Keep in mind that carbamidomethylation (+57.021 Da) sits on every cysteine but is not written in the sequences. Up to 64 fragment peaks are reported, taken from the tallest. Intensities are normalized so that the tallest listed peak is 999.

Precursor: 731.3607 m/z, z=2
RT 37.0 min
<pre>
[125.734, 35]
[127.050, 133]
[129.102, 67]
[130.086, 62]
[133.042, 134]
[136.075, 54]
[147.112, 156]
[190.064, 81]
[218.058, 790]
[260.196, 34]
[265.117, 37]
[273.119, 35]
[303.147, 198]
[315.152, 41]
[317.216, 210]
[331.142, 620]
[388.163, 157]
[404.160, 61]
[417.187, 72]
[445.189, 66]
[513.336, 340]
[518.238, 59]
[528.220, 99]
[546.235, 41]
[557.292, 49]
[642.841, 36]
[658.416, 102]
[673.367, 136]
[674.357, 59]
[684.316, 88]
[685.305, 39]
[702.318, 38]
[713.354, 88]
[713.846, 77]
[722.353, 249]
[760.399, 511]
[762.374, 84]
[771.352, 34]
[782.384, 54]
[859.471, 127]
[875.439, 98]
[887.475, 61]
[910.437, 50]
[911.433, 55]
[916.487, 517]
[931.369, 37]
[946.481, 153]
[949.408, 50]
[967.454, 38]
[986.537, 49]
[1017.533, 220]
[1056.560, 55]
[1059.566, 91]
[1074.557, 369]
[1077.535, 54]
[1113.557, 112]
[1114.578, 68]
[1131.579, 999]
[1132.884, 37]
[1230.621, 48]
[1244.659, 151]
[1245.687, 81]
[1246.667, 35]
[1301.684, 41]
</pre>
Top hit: CGLGGTGVSCPVGIK
Chance of being right: 0.99
PTMs: only the fixed ones
Molecular formula: C60H104N18O20S2
Monoisotopic mass: 1460.7116 Da
Matched intensity: 79%
Bond coverage: 13 of 14
From protein: Mitochondrial peptide methionine sulfoxide reductase (MSRA, Q9UJ68)
Taxon: Homo sapiens
Observed mass: 1460.707 Da
Peptide ends: one end was not made by the enzyme
Residues the ladder does not order: P11-V12
Peak identities:
y1-H2O 129.102
y1-NH3 130.086
a1 133.042
y1 147.112
a2 190.064
b2 218.058
y2 260.196
int. GGTG 273.119
a3 303.147
y3 317.216
b3 331.142
b4 388.163
int. GVSC 404.160
a5 417.187
b5 445.189
y5 513.336
a6 518.238
b6-H2O 528.220
b6 546.235
y12-H2O²⁺ 557.292
y6 673.367
b8-H2O 684.316
b8 702.318
p-H2O²⁺ 722.353
y7 760.399
y8 859.471
y9 916.487
b10-H2O 931.369
y10 1017.533
y11 1074.557
y12-H2O 1113.557
y12 1131.579
y13 1244.659
y14 1301.684

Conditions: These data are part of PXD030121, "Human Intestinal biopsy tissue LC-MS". In terms of species, the sample is from Homo sapiens. Sample conditions: material: colon biopsy tissue; clinical group: severe ulcerative colitis; treatment: none (no infliximab history). Digestion of the proteins employed trypsin. Instrument used: Orbitrap Exploris 480. Fragmentation used: HCD.